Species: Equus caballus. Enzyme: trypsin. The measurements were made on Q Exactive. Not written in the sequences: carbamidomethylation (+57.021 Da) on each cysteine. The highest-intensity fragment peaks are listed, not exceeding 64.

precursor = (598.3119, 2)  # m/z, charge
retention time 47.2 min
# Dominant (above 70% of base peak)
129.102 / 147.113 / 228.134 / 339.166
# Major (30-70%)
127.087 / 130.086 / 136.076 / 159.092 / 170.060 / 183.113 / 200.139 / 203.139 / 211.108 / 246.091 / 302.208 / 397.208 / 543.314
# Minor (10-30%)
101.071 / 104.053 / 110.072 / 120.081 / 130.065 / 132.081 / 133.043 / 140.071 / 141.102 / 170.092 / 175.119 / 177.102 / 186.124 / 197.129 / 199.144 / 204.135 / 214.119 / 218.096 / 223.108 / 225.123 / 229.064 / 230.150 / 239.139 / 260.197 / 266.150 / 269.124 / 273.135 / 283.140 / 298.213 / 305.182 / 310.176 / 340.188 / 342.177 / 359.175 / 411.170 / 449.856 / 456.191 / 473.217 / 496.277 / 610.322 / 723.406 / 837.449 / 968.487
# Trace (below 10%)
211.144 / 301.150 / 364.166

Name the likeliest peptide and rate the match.
LNMNINVSYK 0.99

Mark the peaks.
104.053 [Imm-M], 129.102 [y1-H2O], 130.086 [y1-NH3], 136.076 [Imm-Y], 147.113 [y1], 200.139 [a2], 211.108 [b2-NH3], 228.134 [b2], 283.140 [internal NVS-H2O], 301.150 [internal NVS], 310.176 [y2], 342.177 [internal NIN], 359.175 [b3], 397.208 [y3], 456.191 [b4-NH3], 473.217 [b4], 496.277 [y4], 610.322 [y5], 723.406 [y6], 837.449 [y7], 968.487 [y8]

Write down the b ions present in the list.
b2, b3 and b4.

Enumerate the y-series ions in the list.
y1, y2, y3, y4, y5, y6, y7 and y8.

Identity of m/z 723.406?
What appears at m/z 723.406 is y6, namely the last 6 residues (INVSYK), charge 1+.

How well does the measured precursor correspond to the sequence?
The expected m/z is 598.3106, making the error +2.1 ppm.